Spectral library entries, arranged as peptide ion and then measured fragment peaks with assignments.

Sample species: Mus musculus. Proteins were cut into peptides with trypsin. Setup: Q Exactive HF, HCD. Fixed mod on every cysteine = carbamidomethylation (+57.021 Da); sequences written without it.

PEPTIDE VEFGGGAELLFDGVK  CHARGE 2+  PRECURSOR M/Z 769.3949
- 120.081;1000 immonium F
- 129.102;120 y1-H2O+
- 130.086;97 y1-NH3+
- 136.075;182
- 147.112;165 y1+
- 159.091;42
- 172.071;24 internal-GGG
- 173.128;39
- 175.119;88
- 177.101;103 internal-FG-CO
- 183.112;67
- 185.164;24
- 201.087;34 internal-AE
- 201.123;769 a2+
- 204.133;45
- 205.097;170 internal-FG
- 215.113;50
- 227.102;25
- 227.175;26 internal-LL
- 229.117;807 b2+
- 231.112;64
- 240.133;23
- 243.107;59 internal-GGGA
- 243.132;42 internal-EL
- 249.122;116
- 249.155;24
- 259.108;42
- 262.118;64 internal-FGG
- 303.202;205 y3+
- 304.981;33
- 320.122;23 internal-FDG
- 345.152;57
- 354.137;24
- 362.178;69
- 372.149;45
- 373.148;43
- 376.184;54 b3+
- 383.189;22
- 390.177;23
- 418.226;158 y4+
- 420.207;48
- 428.208;46
- 430.169;60
- 433.206;42 b4+
- 485.231;56
- 501.207;63
- 519.216;56
- 565.295;333 y5+
- 598.314;24
- 632.297;60
- 678.379;250 y6+
- 745.388;64
- 790.421;67
- 791.462;227 y7+
- 792.455;26
- 902.491;27 y8-H2O+
- 920.500;175 y8+
- 991.538;92 y9+
- 1048.563;118 y10+
- 1092.487;76
- 1105.582;228 y11+
- 1162.606;421 y12+
- 1239.567;26
- 1309.678;247 y13+
Est. probability: 99%